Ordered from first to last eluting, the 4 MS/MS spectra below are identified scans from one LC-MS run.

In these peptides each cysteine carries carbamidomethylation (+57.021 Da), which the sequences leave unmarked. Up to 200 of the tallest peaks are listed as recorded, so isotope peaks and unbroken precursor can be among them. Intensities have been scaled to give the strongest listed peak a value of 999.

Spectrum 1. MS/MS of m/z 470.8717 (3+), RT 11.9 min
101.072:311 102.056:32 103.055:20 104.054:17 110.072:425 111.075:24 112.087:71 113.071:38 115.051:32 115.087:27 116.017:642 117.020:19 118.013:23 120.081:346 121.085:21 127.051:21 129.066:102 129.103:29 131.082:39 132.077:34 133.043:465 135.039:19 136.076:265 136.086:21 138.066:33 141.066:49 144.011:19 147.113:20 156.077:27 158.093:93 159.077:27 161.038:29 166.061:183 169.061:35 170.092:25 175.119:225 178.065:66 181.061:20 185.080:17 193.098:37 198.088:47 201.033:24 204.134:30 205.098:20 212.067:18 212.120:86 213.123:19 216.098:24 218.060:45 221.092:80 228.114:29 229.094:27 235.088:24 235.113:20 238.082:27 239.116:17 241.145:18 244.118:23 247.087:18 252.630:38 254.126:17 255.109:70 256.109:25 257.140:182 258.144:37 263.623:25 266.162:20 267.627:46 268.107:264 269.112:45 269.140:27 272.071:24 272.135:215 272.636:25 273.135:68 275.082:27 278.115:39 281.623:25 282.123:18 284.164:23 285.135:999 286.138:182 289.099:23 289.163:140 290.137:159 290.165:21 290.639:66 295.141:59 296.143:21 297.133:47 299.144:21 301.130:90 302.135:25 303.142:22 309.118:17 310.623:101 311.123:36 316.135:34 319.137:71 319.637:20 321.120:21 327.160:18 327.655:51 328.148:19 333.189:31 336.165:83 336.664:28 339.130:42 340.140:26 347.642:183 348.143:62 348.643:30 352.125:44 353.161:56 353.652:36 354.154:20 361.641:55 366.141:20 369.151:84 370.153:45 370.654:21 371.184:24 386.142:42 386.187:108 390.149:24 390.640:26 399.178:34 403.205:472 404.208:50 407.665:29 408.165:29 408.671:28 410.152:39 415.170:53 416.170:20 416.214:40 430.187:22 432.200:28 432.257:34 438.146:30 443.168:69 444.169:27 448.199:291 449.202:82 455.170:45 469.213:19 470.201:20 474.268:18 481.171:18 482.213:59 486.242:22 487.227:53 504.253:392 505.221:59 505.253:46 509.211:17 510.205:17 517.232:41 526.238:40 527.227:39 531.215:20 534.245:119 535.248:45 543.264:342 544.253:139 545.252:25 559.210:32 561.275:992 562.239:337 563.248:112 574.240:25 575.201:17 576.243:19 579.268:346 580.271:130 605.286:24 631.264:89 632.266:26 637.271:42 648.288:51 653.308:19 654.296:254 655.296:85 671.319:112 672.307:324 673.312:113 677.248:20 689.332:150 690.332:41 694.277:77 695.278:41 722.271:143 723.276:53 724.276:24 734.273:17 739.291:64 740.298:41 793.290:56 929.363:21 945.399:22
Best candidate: FHYGGCQGTNNR [secure]
Mods: only the fixed ones
Formula: C58H83N21O19S
Error: +2.7 ppm
Interpreted peaks:
285.135	b_2
561.275	y_5
403.205	y_3
133.043	immonium C(cam)
110.072	immonium H
504.253	y_4
120.081	immonium F
543.264	y_5-H2O
562.239	b_5
672.307	y_6-NH3
101.072	immonium Q
448.199	b_3
136.076	immonium Y
175.119	y_1
272.135	y_2-NH3
286.138	b_2 iso1
257.140	a_2
689.332	y_6
722.271	b_6
289.163	y_2
544.253	y_5-NH3
534.245	a_5
673.312	y_6-NH3 iso1
671.319	y_6-H2O
158.093	y_1-NH3
301.130	internal HY
336.165	y_6-H2O^2
449.202	b_3 iso1
221.092	internal YG
694.277	a_6
112.087	immonium R-NH3
273.135	internal HY-CO
482.213	y_9^2
505.221	b_4
361.641	b_6^2
723.276	b_6 iso1
487.227	y_4-NH3
415.170	internal HYGG
404.208	y_3 iso1
141.066	internal GT-H2O
198.088	internal TN-H2O
505.253	y_4 iso1
218.060	internal GC
535.248	a_5 iso1
690.332	y_6 iso1
695.278	a_6 iso1
278.115	internal YGG
131.082	internal GT-CO
252.630	y_4^2
193.098	internal YG-CO
258.144	a_2 iso1
115.051	internal GG
438.146	internal YGGC
336.664	y_6-H2O^2 iso1
229.094	internal NN
159.077	internal GT
275.082	internal GGC
302.135	internal HY iso1
281.623	b_5^2
545.252	y_5-NH3 iso1
111.075	immonium H iso1
216.098	internal TN
724.276	b_6 iso2
244.118	y_4-NH3^2
289.099	internal CQ
945.399	y_9-H2O
486.242	y_4-H2O
430.187	b_3-H2O
121.085	immonium F iso1
290.165	y_2 iso1
416.170	internal HYGG iso1
282.123	b_5^2 iso1

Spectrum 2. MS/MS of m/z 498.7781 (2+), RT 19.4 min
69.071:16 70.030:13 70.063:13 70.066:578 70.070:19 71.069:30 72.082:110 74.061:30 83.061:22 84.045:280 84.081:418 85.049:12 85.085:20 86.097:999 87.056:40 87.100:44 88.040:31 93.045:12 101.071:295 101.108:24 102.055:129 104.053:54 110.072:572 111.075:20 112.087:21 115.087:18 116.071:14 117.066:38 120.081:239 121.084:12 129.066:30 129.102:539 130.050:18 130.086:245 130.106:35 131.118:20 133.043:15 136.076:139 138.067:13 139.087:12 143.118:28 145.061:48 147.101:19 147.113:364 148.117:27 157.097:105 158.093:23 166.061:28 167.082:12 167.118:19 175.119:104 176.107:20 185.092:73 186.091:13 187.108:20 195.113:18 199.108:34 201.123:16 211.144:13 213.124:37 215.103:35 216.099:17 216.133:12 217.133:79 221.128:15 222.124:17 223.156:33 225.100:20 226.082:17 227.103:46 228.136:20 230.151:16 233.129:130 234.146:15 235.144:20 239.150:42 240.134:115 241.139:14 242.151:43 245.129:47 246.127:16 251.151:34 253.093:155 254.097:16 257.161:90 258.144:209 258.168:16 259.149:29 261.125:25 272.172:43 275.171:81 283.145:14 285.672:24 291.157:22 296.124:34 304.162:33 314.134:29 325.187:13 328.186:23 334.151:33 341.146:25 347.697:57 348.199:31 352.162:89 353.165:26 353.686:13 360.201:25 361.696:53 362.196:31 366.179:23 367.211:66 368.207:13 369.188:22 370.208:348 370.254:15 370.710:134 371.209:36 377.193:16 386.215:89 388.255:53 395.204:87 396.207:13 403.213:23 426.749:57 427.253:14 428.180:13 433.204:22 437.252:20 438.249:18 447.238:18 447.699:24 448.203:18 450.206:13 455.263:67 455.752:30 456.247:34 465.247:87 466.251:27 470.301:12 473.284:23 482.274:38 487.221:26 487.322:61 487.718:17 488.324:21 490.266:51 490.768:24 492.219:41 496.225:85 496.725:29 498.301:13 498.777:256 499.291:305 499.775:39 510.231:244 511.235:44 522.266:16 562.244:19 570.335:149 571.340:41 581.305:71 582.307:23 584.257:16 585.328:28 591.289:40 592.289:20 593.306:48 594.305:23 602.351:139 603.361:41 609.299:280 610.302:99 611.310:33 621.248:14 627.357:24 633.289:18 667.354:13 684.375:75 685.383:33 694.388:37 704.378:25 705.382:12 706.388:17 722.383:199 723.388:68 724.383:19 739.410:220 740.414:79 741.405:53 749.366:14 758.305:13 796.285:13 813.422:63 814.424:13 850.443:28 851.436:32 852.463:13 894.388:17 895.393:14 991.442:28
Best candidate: SGIHDVLQK [secure]
Mods: none
Formula: C43H73N13O14
Error: +1.7 ppm
Interpreted peaks:
86.097	immonium L/I
110.072	immonium H
129.102	y_1-H2O
84.081	immonium K-NH3
147.113	y_1
370.208	y_6^2
101.071	immonium Q
84.045	immonium Q-NH3
609.299	b_6
498.777	parent^2
130.086	y_1-NH3
510.231	b_5
739.410	y_6
258.144	b_3
722.383	b_7
253.093	internal HD
602.351	y_5
370.710	y_6^2 iso1
240.134	b_3-H2O
72.082	immonium V
610.302	b_6 iso1
257.161	y_2-H2O
352.162	internal HDV
395.204	b_4
465.247	internal IHDV
275.171	y_2
740.414	y_6 iso1
581.305	a_6
723.388	b_7 iso1
455.263	y_8^2
367.211	a_4
487.322	y_4
426.749	y_7^2
388.255	y_3
361.696	b_7^2
490.266	parent-NH3^2
145.061	b_2
511.235	b_5 iso1
87.100	immonium L/I iso1
242.151	internal LQ
492.219	b_5-H2O
591.289	b_6-H2O
117.066	a_2
694.388	a_7
371.209	y_6^2 iso2
215.103	internal DV
130.106	y_1-H2O iso1
251.151	internal IH
456.247	internal DVLQ
223.156	internal IH-CO
611.310	b_6 iso2
362.196	b_7^2 iso1
88.040	immonium D
259.149	b_3 iso1
585.328	y_5-NH3
850.443	b_8
466.251	internal IHDV iso1
148.117	y_1 iso1
353.165	internal HDV iso1
704.378	b_7-H2O
101.108	immonium K
490.768	parent-NH3^2 iso1
366.179	internal IHD
328.186	internal DVL
582.307	a_6 iso1
488.324	y_4 iso1
85.085	immonium K-NH3 iso1
225.100	internal HD-CO
187.108	internal DV-CO
592.289	b_6-H2O iso1
111.075	immonium H iso1
254.097	internal HD iso1
377.193	b_4-H2O
230.151	a_3
241.139	b_3-H2O iso1
427.253	y_7^2 iso1
396.207	b_4 iso1
470.301	y_4-NH3
85.049	immonium Q-NH3 iso1
705.382	b_7-H2O iso1

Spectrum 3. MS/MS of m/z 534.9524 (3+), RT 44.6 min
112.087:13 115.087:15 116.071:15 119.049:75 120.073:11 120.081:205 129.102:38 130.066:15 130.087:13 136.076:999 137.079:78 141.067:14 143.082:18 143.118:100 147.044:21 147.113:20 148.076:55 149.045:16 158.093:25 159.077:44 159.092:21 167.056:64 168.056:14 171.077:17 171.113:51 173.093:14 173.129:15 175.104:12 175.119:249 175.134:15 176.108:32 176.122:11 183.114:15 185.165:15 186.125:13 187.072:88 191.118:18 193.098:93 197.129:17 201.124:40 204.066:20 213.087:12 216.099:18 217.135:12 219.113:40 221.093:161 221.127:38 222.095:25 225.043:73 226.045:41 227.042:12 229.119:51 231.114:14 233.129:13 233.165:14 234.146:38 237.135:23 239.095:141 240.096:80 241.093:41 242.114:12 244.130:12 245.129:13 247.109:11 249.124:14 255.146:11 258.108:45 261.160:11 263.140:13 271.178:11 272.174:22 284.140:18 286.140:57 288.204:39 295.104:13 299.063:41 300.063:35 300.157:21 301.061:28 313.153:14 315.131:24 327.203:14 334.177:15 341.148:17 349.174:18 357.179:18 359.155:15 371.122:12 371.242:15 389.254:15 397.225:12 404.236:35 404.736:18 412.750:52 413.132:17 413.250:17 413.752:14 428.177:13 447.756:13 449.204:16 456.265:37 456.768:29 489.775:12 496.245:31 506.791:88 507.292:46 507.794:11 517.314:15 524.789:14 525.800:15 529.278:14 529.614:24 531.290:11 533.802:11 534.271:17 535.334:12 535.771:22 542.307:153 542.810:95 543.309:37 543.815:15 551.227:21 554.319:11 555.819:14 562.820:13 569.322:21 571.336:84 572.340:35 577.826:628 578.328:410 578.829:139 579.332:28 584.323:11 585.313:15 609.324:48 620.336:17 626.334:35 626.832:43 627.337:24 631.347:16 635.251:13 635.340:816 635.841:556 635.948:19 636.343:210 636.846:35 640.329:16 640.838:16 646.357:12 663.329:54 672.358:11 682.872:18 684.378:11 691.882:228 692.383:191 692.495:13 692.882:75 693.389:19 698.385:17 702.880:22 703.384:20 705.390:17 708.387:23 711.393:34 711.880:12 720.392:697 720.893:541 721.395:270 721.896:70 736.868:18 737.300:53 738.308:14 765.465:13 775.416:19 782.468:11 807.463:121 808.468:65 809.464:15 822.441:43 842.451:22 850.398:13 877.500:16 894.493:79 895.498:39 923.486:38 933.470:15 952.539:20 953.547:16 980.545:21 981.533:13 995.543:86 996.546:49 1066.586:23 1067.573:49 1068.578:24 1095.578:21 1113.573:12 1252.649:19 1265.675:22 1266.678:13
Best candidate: YGIDAATSPRPWLR [secure]
Mods: none
Formula: C73H111N21O20
Error: +2.5 ppm
Interpreted peaks:
136.076	immonium Y
635.340	y_11^2
720.392	y_13^2
577.826	y_10^2
635.841	y_11^2 iso1
720.893	y_13^2 iso1
578.328	y_10^2 iso1
721.395	y_13^2 iso2
175.119	y_1
691.882	y_12^2
636.343	y_11^2 iso2
692.383	y_12^2 iso1
221.093	b_2
542.307	y_9^2
578.829	y_10^2 iso2
807.463	y_6-NH3
143.118	internal GI-CO
542.810	y_9^2 iso1
193.098	a_2
187.072	internal DA
506.791	y_8^2
995.543	y_8-NH3
571.336	y_4
894.493	y_7-NH3
137.079	immonium Y iso1
692.882	y_12^2 iso2
721.896	y_13^2 iso3
808.468	y_6-NH3 iso1
286.140	internal GID
412.750	y_6^2
229.119	internal ID
171.113	internal GI
996.546	y_8-NH3 iso1
507.292	y_8^2 iso1
258.108	internal DAA
159.077	internal DA-CO
626.832	y_11-NH3^2
201.124	internal ID-CO
288.204	y_2
895.498	y_7-NH3 iso1
456.265	y_7^2
543.309	y_9^2 iso2
404.236	y_6-NH3^2
626.334	y_11-H2O^2
572.340	y_4 iso1
636.846	y_11^2 iso3
711.393	y_13-H2O^2
456.768	y_7^2 iso1
579.332	y_10^2 iso3
158.093	y_1-NH3
222.095	b_2 iso1
529.614	parent-NH3^3 iso1
627.337	y_11-NH3^2 iso1
1066.586	y_9-NH3
159.092	immonium W
300.157	internal IDA
693.389	y_12^2 iso3
1252.649	y_11-NH3
357.179	internal GIDA
284.140	internal PW
404.736	y_6-NH3^2 iso1
682.872	y_12-H2O^2
143.082	internal AA
413.250	y_6^2 iso1
449.204	b_4
334.177	b_3
115.087	internal AA-CO
359.155	internal DAAT
543.815	y_9^2 iso3
529.278	parent-NH3^3
173.093	internal AT
413.752	y_6^2 iso2
112.087	immonium R-NH3
447.756	y_7-NH3^2
244.130	internal AAT
397.225	internal PWL
711.880	y_13-NH3^2
507.794	y_8^2 iso2
271.178	y_2-NH3
176.122	y_1 iso1

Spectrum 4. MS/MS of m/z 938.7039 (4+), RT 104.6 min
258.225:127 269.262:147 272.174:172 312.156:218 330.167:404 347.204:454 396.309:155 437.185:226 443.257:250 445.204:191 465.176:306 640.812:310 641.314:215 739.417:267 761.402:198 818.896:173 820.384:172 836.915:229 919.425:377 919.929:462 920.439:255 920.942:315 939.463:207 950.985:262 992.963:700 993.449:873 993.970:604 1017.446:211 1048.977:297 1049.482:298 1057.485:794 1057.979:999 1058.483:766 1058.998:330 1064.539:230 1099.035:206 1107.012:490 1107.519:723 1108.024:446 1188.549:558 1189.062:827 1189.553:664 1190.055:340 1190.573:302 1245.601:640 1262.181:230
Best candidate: LDTLLSQDFETIYVEFSNNIERPLCEYDTAR [probable]
Mods: only the fixed ones
Formula: C165H251N41O57S
Error: +3.8 ppm
Interpreted peaks:
1057.979	y_17^2 iso1
1057.485	y_17^2
1058.483	y_17^2 iso2
1107.519	y_18^2 iso1
992.963	y_16^2
1245.601	b_11-H2O
1188.549	y_19^2
1107.012	y_18^2
919.929	y_15^2 iso1
347.204	y_3
1108.024	y_18^2 iso2
330.167	b_3
919.425	y_15^2
920.942	y_15^2 iso3
640.812	y_10^2
1049.482	y_17-NH3^2 iso1
1048.977	y_17-NH3^2
920.439	y_15^2 iso2
443.257	b_4
312.156	b_3-H2O
641.314	y_10^2 iso1
445.204	y_4-NH3
818.896	y_13^2

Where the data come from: Protease for the digest: trypsin. Peptides were fragmented with HCD.